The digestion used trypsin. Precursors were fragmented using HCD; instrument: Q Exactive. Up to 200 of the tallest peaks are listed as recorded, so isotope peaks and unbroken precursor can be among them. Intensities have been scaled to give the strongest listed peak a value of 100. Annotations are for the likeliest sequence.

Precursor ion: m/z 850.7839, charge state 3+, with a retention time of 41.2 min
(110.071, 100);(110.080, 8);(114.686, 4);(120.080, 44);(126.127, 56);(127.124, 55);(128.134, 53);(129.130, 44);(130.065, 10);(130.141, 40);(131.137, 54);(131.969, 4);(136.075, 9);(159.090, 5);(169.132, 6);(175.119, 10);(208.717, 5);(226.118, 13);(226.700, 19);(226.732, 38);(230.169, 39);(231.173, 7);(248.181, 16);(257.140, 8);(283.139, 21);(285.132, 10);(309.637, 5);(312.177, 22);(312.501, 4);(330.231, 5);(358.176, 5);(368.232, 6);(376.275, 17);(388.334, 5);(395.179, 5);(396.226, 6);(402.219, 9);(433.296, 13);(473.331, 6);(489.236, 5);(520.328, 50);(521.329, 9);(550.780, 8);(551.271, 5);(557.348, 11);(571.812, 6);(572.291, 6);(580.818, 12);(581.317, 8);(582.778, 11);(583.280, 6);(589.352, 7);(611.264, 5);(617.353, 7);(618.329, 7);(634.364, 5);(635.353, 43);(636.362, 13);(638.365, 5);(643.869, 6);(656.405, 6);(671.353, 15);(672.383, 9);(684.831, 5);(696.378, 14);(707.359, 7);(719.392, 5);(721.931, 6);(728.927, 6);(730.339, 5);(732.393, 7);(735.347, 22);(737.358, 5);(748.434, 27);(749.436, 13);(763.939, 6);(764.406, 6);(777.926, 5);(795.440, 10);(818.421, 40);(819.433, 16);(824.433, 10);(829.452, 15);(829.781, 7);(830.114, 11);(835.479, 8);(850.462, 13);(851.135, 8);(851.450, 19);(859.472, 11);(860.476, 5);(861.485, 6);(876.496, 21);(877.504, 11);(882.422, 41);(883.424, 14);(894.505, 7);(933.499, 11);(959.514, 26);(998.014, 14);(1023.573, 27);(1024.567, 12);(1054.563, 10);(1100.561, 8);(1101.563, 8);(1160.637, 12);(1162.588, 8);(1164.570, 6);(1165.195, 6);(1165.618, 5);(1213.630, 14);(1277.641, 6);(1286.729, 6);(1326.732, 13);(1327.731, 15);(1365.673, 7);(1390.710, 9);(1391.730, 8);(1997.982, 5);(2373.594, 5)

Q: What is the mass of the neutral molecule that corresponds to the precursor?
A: Taking the proton mass 1.00728 off the m/z and then multiplying by 3 gives 2549.330 Da.

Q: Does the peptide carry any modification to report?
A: Yes. The peptide carries the following: a TMT 6/10/11-plex tag on the N-terminus, oxidation on M4, deamidation on N16 and a TMT 6/10/11-plex tag on K19.

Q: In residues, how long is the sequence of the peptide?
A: Residues: 19.

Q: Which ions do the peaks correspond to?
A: 376.275 = y1, 433.296 = y2, 520.328 = y3, 635.353 = y4, 748.434 = y5, 876.496 = y6, 1023.573 = y7, 1160.637 = y8, 580.818 = y8++, 402.219 = b2, 489.236 = b3, 735.347 = b5, 882.422 = b6, 1164.570 = b9, 1277.641 = b10, 1390.710 = b11, 764.406 = b12++, 617.353 = y4-H2O, 618.329 = y4-NH3, 859.472 = y6-NH3, 571.812 = y8-H2O++, 572.291 = y8-NH3++, 777.926 = y12-NH3++, 671.353 = b5-CH4SO, 818.421 = b6-CH4SO, 1100.561 = b9-CH4SO, 1213.630 = b10-CH4SO, 1326.732 = b11-CH4SO, 707.359 = a5, 829.452 = prec-CH4SO+++, 226.118 = PQ internal, 257.140 = HF-CO internal, 283.139 = PQG internal, 285.132 = HF internal, 396.226 = PQGL internal, 110.071 = immonium H, 120.080 = immonium F, 230.169 = intact tag, 126.127 = reporter, 127.124 = reporter, 128.134 = reporter, 129.130 = reporter, 130.141 = reporter, 131.137 = reporter, 231.173 = intact tag isotope, 521.329 = y3 isotope, 581.317 = y8++ isotope, 636.362 = y4 isotope, 749.436 = y5 isotope, 819.433 = b6-CH4SO isotope, 829.781 = prec-CH4SO+++ isotope, 830.114 = prec-CH4SO+++ 2nd isotope, 860.476 = y6-NH3 isotope, 877.504 = y6 isotope, 883.424 = b6 isotope, 1024.567 = y7 isotope, 1101.563 = b9-CH4SO isotope, 1327.731 = b11-CH4SO isotope, 1391.730 = b11 isotope

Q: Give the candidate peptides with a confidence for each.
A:
- (+229.16)-GDSM(+15.99)VFPQGLLHFQLN(+0.98)SGK(+229.16) (confidence 99%)

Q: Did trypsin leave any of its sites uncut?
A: Zero missed sites.

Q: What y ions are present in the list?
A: y1, y2, y3, y4, y5, y6, y7 and y8.